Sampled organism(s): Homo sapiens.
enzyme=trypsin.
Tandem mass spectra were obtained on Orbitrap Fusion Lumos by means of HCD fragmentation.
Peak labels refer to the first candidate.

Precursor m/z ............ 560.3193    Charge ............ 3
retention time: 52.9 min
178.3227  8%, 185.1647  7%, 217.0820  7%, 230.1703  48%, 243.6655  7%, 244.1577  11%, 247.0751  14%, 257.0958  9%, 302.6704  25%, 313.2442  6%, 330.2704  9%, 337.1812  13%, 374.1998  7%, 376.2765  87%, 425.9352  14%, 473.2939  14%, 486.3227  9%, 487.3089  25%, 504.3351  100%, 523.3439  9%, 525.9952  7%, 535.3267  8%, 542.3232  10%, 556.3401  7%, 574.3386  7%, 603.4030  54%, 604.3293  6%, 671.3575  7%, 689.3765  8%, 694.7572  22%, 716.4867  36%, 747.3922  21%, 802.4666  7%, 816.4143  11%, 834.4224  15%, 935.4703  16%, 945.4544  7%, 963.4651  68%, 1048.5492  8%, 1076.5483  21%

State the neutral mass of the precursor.
M = (m/z − 1.00728) × 3 = 1677.936 Da.

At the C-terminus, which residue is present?
K, lysine.

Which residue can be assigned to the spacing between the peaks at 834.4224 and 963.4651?
They sit 129.0427 apart, and that matches glutamate (E) (residue mass 129.0426).

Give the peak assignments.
[(504.3351, "y2"), (376.2765, "y1"), (963.4651, "b6"), (603.4030, "y3"), (230.1703, "cleaved tag"), (716.4867, "y4"), (487.3089, "y2-NH3"), (1076.5483, "b7"), (747.3922, "b4"), (935.4703, "a6"), (834.4224, "b5"), (473.2939, "DK[TMT6plex] internal"), (247.0751, "MD internal"), (244.1577, "y2-NH3^2+"), (816.4143, "b5-H2O"), (257.0958, "b2-H2O"), (486.3227, "y2-H2O"), (1048.5492, "a7"), (217.0820, "SE internal"), (574.3386, "K[TMT6plex]SE internal"), (374.1998, "b4^2+"), (945.4544, "b6-H2O"), (604.3293, "MDK[TMT6plex] internal")]

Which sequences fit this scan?
[Acetyl]-TMDK[TMT6plex]SELVQK[TMT6plex]
Assignment confidence: 99%

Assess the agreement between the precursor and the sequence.
Calculated m/z: 560.3198; error: -1.0 ppm.

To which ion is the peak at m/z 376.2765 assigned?
Peak at m/z 376.2765, assigned y1: the last residue (K), charge 1+.

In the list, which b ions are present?
b4, b5, b6 and b7.